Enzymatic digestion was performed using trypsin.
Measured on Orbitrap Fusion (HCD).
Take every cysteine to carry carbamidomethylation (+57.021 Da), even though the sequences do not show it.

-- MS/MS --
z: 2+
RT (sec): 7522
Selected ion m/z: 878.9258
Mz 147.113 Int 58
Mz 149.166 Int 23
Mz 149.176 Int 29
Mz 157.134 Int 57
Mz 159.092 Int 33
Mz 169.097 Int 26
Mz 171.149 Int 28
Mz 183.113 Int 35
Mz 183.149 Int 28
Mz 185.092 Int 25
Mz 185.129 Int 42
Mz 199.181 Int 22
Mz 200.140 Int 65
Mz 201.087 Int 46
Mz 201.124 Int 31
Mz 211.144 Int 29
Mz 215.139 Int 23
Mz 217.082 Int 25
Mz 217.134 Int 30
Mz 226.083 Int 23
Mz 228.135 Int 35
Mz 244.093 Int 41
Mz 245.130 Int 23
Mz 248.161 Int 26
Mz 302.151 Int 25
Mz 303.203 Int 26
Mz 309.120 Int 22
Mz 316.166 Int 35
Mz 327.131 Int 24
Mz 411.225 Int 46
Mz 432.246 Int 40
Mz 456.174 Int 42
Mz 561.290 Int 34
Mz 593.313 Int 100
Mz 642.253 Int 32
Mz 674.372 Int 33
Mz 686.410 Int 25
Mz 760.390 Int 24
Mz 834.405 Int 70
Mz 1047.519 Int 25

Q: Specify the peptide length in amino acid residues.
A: It contains 14 residues.

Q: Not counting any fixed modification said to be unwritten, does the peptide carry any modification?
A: Yes - cyclisation to pyroglutamate on the N-terminus.

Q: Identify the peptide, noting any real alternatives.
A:
1) [-17.0265]-QTNEWELISYVYTK - 0.99

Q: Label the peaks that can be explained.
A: 147.113: y_1 | 159.092: immonium W | 185.092: a_2 | 248.161: y_2 | 309.120: b_3-H2O | 327.131: b_3 | 411.225: y_3 | 456.174: b_4 | 642.253: b_5 | 760.390: y_6

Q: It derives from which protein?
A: SH3b domain-containing protein (HMPREF0397_0745, D5RC10), residues 267 to 280.

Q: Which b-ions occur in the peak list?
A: b3, b4 and b5.

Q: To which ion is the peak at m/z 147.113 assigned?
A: Ion: y_1. m/z: 147.113. Corresponds to the last residue (K), charge 1+.